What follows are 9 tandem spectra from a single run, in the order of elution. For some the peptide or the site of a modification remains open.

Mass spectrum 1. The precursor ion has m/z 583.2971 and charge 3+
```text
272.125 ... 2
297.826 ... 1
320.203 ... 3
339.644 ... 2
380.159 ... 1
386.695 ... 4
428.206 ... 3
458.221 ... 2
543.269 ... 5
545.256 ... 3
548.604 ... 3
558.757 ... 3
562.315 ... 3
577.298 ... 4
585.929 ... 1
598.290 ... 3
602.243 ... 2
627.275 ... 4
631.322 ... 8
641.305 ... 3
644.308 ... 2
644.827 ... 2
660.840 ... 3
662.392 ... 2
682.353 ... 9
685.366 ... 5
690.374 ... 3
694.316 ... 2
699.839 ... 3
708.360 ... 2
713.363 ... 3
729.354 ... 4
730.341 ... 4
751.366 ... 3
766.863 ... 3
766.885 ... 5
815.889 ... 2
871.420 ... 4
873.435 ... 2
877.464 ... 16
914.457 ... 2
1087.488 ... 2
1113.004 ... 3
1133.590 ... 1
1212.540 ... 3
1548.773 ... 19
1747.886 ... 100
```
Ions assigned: 562.315 [y5], 877.464 [y8 +TDV], 1133.590 [y11 +NAA], 631.322 [y12²⁺ +Q], 1548.773 [y15 +DAT], 729.354 [b7], 871.420 [b9 +AA], 1087.488 [b11 +TD], 708.360 [y14-H2O²⁺], 598.290 [b6-NH3], 577.298 [p-H2O³⁺], 1747.886 [p], 458.221 [DVKD internal]
Hits:
1) AKDATQNAATDVKDATK (90%)

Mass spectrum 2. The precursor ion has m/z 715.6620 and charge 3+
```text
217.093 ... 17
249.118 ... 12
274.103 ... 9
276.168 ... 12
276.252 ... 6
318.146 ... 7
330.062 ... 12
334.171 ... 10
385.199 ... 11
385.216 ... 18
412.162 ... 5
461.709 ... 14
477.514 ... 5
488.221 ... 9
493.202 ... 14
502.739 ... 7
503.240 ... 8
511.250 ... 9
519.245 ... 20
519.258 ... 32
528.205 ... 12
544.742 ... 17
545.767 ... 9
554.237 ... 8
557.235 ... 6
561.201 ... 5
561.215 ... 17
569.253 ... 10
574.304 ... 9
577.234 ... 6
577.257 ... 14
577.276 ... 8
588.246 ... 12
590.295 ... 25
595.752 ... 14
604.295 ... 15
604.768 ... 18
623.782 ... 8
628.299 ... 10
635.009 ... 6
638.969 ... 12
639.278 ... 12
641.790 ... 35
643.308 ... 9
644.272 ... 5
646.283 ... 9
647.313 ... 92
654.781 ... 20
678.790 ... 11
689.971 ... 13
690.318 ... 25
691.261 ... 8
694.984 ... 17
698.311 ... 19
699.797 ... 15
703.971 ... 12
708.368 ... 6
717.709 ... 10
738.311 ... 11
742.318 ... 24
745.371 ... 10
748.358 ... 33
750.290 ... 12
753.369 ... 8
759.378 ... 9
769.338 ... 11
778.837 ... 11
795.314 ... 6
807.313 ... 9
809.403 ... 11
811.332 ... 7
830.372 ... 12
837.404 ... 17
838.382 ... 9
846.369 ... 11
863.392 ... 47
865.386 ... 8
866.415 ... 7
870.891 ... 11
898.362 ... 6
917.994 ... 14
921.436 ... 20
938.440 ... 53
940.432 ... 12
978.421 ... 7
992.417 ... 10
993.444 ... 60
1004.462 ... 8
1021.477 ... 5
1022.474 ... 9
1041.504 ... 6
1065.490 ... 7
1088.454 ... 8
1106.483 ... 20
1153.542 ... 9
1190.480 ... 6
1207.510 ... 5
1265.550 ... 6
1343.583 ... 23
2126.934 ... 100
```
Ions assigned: 276.168 [y2 +TR], 519.258 [y4 +NE], 590.295 [y5 +A], 647.313 [y6 +G], 748.358 [y7 +T], 863.392 [y8 +D], 992.417 [y9 +E], 1106.483 [y10 +N], 1207.510 [y11 +T], 654.781 [y12²⁺ +T], 385.216 [b4], 690.318 [b7 +SMS], 837.404 [b8 +F], 938.440 [b9 +T], 1153.542 [b11 +TN], 577.276 [b11²⁺], 641.790 [b12²⁺ +E], 870.891 [b17²⁺], 846.369 [y8-NH3], 1088.454 [y10-H2O], 544.742 [y10-H2O²⁺], 1190.480 [y11-NH3], 595.752 [y11-NH3²⁺], 646.283 [y12-NH3²⁺], 1021.477 [b10-H2O], 1022.474 [b10-NH3], 511.250 [b10-H2O²⁺], 1265.550 [b12-NH3], 769.338 [b15-H2O²⁺], 809.403 [a8], 274.103 [DTG internal]
Hits:
1) KNAASMSFTTNEDTGANETR (90%)

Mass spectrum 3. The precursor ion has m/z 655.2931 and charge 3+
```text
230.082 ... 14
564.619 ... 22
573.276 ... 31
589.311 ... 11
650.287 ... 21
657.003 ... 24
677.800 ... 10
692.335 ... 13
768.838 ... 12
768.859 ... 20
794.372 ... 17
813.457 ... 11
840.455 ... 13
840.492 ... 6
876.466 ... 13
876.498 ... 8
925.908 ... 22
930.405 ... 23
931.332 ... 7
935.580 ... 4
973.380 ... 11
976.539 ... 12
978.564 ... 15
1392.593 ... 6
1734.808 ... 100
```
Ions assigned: 589.311 [y9²⁺], 768.859 [y12²⁺ +DDE], 1734.808 [y14 +PT], 230.082 [b2 +ND]
Hits:
1) NDPTDDETRYNYVYAK (60%)

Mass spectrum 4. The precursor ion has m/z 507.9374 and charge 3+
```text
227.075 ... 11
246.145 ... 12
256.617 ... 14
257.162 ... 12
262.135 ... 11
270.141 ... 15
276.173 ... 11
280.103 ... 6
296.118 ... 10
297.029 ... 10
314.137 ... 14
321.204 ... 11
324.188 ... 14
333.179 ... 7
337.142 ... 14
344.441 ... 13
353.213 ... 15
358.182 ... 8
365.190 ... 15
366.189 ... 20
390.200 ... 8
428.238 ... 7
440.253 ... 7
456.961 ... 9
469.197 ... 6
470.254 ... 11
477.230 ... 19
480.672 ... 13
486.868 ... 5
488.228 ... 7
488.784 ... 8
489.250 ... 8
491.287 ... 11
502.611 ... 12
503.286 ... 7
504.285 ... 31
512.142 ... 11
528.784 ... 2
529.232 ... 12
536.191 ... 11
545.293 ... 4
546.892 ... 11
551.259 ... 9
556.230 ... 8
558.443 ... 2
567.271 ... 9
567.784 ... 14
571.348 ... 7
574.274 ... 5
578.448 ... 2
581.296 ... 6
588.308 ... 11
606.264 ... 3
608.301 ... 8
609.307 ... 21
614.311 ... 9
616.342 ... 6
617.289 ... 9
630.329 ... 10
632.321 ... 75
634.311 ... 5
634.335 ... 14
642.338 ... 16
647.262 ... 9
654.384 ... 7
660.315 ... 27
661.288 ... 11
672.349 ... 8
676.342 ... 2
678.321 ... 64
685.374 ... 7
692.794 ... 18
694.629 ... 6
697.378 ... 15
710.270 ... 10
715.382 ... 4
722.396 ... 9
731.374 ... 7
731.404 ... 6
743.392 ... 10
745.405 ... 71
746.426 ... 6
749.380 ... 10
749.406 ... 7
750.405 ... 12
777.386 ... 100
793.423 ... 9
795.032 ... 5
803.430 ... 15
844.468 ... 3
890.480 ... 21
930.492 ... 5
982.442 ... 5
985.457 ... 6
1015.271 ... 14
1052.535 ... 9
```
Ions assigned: 390.200 [y3 +DQK], 503.286 [y4 +L], 632.321 [y5 +E], 745.405 [y6 +L], 844.468 [y7 +V], 365.190 [b3 +INH], 678.321 [b6 +PSE], 777.386 [b7 +V], 890.480 [b8 +L], 614.311 [y5-H2O], 660.315 [b6-H2O], 661.288 [b6-NH3]
Hits:
1) INHPSEVLELDQK (99%)

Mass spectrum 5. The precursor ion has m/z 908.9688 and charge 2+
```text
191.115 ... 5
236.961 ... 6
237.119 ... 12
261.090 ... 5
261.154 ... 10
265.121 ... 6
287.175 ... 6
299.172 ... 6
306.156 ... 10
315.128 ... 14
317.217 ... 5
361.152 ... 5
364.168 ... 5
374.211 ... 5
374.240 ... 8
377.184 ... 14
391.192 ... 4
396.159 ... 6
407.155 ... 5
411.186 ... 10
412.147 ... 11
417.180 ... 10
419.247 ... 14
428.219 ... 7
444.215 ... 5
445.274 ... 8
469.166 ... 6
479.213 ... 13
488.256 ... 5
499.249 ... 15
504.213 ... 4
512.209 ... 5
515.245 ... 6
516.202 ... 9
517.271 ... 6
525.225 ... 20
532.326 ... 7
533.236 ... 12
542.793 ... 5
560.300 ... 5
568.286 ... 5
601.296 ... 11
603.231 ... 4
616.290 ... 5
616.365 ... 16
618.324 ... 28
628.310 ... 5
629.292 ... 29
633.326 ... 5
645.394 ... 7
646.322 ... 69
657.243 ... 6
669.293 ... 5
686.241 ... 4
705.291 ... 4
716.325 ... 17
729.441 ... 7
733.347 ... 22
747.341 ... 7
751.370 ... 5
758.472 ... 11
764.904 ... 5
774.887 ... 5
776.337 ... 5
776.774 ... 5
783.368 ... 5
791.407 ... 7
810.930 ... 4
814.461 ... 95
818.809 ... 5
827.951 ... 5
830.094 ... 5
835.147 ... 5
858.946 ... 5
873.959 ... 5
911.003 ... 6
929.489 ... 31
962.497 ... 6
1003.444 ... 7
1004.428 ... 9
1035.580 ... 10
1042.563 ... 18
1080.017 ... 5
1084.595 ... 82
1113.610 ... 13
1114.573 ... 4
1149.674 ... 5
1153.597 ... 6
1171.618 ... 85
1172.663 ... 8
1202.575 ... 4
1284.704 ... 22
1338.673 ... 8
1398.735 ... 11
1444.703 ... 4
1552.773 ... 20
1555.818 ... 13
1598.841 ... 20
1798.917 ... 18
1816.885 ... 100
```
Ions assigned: 261.154 [y2 +NK], 374.240 [y3 +L], 616.365 [y5 +EL], 729.441 [y6 +L], 1084.595 [y9 +PEE], 542.793 [y9²⁺], 1171.618 [y10 +S], 1284.704 [y11 +I], 1398.735 [y12 +N], 1598.841 [y14 +AE], 533.236 [b5], 646.322 [b6 +I], 733.347 [b7 +S], 1153.597 [y10-H2O], 791.407 [y14-NH3²⁺], 516.202 [b5-NH3], 628.310 [b6-H2O], 629.292 [b6-NH3], 716.325 [b7-NH3], 191.115 [a2], 618.324 [a6], 315.128 [AEN internal]
Hits:
1) AFAENISPEELELLNK (99%)

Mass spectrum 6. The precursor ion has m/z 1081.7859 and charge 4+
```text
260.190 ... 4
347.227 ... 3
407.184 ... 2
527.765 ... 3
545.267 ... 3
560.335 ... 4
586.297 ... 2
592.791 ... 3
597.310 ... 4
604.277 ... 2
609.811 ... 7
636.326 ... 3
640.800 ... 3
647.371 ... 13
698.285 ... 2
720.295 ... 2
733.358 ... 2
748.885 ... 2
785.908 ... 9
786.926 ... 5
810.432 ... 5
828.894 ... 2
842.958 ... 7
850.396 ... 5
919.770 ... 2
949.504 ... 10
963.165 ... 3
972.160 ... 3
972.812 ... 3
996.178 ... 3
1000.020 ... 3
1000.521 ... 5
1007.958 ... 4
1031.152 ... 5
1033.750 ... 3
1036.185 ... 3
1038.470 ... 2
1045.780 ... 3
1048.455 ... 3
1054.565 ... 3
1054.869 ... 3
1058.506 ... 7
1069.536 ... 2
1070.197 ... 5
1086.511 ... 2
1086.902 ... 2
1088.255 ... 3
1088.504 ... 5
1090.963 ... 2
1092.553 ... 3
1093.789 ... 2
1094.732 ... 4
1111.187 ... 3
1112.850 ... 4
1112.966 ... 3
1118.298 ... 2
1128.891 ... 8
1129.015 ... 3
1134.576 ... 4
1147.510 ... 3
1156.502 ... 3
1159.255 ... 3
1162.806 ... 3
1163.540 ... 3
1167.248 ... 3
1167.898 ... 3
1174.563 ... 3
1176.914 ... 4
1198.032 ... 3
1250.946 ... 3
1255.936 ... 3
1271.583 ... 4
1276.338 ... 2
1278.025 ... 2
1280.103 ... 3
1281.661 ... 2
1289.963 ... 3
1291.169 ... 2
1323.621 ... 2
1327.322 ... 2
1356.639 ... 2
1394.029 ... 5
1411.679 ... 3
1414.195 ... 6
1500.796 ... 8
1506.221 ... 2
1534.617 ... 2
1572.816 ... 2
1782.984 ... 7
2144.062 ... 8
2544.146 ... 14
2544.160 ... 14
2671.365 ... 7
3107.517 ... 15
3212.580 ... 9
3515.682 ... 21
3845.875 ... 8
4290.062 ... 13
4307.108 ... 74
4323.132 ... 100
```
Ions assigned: 347.227 [y3 +SIK], 560.335 [y5 +VN], 647.371 [y6 +S], 810.432 [y7 +Y], 1069.536 [y9 +QM], 1411.679 [y12 +NNN], 1163.540 [y19²⁺], 1271.583 [y21²⁺ +DT], 1036.185 [y27³⁺], 850.396 [b8], 609.811 [b12²⁺], 785.908 [b16²⁺], 1782.984 [b18 +LV], 949.504 [b19²⁺ +D], 1000.020 [b20²⁺ +T], 640.800 [y11-NH3²⁺], 2144.062 [b21-H2O], 3845.875 [b35-H2O], 1000.521 [b20²⁺ M+1]
Hits:
1) LRGGYSESPLGTPALALVDTYTKYDPFNNNQMYSVNSIK (90%)

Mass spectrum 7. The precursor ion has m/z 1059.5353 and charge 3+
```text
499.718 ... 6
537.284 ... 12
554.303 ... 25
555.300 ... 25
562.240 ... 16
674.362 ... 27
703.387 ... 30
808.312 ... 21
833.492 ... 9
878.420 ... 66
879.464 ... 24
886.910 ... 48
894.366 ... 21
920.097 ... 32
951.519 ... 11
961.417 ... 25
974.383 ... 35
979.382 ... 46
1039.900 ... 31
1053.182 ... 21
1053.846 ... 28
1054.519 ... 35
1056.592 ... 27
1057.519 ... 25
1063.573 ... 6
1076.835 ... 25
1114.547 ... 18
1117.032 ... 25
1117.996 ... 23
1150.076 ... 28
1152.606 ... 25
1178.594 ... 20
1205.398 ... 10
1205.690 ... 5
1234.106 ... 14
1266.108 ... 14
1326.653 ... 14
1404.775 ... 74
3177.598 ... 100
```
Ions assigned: 554.303 [y5], 879.464 [y8 +PDI], 1326.653 [y12], 886.910 [y15²⁺ +PYW], 1057.519 [y18²⁺ +DLI], 833.492 [b7], 1063.573 [b9 +TE], 1178.594 [b10 +D], 1404.775 [b12 +LI], 537.284 [y5-NH3], 878.420 [y15-NH3²⁺], 1053.846 [p-NH3³⁺]
Hits:
1) VYLDKLTTEDLIPYWDFNAPDIPNAPR (90%)

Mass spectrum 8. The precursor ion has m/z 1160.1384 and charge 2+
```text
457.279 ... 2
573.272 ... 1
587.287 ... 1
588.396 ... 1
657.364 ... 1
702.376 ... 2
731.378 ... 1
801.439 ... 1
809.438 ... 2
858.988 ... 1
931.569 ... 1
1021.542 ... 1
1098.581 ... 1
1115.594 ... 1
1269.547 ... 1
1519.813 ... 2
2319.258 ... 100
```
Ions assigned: 588.396 [y5], 809.438 [y15²⁺], 858.988 [y16²⁺ +V], 702.376 [b6], 801.439 [b7 +V], 1098.581 [b10 +PEA]
Hits:
1) VLFNEVVPEAAGYINDVLTKK (90%)

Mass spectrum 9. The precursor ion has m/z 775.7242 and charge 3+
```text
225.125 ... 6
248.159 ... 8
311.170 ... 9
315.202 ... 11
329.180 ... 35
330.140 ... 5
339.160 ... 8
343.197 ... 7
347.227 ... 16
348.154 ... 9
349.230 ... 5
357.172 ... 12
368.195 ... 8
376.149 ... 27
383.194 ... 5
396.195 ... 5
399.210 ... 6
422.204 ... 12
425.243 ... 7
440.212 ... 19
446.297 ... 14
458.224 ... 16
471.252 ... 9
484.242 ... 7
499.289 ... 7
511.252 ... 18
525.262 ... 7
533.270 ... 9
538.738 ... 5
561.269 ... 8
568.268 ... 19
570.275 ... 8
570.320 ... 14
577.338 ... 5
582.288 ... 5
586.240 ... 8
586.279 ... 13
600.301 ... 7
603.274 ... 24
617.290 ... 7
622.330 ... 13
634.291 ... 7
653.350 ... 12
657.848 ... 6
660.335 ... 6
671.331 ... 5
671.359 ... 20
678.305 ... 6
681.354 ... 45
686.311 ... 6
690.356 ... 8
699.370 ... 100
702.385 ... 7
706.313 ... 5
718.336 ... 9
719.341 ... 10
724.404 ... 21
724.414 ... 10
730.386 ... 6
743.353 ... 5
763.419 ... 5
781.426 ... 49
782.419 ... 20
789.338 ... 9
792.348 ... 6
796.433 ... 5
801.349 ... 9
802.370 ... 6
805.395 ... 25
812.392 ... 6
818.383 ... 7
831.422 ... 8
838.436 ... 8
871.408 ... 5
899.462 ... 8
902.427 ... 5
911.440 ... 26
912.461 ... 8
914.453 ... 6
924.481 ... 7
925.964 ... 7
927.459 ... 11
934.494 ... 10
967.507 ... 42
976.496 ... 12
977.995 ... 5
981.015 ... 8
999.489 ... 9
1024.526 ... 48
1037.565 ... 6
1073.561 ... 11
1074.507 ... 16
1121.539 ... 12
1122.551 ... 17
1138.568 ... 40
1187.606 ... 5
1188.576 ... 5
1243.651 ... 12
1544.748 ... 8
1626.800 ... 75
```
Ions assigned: 248.159 [y2 +TK], 347.227 [y3 +V], 446.297 [y4 +V], 577.338 [y5 +M], 724.404 [y6 +F], 781.426 [y7 +G], 967.507 [y8 +W], 1024.526 [y9 +G], 1138.568 [y10 +N], 1626.800 [y14], 357.172 [b4], 458.224 [b5 +T], 586.279 [b7 +AG], 699.370 [b8 +L], 796.433 [b9 +P], 911.440 [b10 +D], 1074.507 [b11 +Y], 1187.606 [b12 +I], 1544.748 [b15 +NGW], 763.419 [y7-H2O], 1121.539 [y10-NH3], 561.269 [y10-NH3²⁺], 805.395 [y14-NH3²⁺], 925.964 [y17-NH3²⁺], 976.496 [y18-NH3²⁺], 339.160 [b4-H2O], 440.212 [b5-H2O], 511.252 [b6-H2O], 568.268 [b7-H2O], 681.354 [b8-H2O], 329.180 [a4], 343.197 [TAGL internal], 376.149 [PDY internal], 383.194 [GLPD internal], 603.274 [PDYIN internal]
Hits:
1) EAGVTAGLPDYINGWGFMVVTK (99%)

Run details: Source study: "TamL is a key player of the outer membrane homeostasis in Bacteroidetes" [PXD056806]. The sample was obtained from Flavobacterium johnsoniae. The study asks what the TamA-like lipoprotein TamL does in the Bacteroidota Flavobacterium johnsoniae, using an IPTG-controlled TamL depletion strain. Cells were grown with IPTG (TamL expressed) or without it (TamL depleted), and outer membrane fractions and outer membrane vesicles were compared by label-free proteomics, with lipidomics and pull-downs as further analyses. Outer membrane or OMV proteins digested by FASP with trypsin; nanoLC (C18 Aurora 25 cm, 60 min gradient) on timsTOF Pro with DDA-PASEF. Digestion protease: trypsin. Source instrument: timsTOF Pro.